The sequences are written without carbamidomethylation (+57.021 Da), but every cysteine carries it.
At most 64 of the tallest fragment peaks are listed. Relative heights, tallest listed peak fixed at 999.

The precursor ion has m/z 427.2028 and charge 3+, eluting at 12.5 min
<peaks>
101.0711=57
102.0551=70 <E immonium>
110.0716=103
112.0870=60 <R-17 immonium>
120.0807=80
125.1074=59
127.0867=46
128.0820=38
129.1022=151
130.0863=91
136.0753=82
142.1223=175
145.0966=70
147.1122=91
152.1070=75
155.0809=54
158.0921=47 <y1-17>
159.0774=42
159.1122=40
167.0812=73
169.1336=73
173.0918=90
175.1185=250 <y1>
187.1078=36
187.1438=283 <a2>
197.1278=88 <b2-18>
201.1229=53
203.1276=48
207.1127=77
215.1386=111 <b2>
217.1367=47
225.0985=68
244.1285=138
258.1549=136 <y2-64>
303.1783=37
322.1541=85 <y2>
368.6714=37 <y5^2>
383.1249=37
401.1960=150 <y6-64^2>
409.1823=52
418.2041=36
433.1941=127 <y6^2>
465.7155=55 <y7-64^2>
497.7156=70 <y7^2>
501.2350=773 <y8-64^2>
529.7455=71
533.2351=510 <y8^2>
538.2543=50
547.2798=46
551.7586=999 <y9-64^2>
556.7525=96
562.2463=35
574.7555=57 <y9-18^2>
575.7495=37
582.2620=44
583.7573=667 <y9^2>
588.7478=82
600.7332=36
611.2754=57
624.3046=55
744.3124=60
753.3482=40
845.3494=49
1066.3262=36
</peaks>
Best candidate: LTAEEREEM[+15.9949]R
Conf.: 0.99
Other contenders: none close
PTMs: oxidation on M9 | Molecular formula: C50H86N16O21S | Precursor error: -0.7 ppm | Intensity explained: 61% | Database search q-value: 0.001 | Neutral mass: 1278.587 Da

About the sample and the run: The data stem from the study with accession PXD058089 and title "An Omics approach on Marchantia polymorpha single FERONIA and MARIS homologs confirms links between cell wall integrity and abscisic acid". The sample derives from Marchantia polymorpha. Sample conditions: run type: fraction series; material: thallus with rhizoids; pooled conditions: Tak-1, Tak-2, Mpfer-1, Mpmri-1; extract: strong cation exchange fractionation; fraction: SCX fraction 7. Protein digestion was performed with trypsin. Which instrument and fragmentation? Q Exactive Plus and HCD.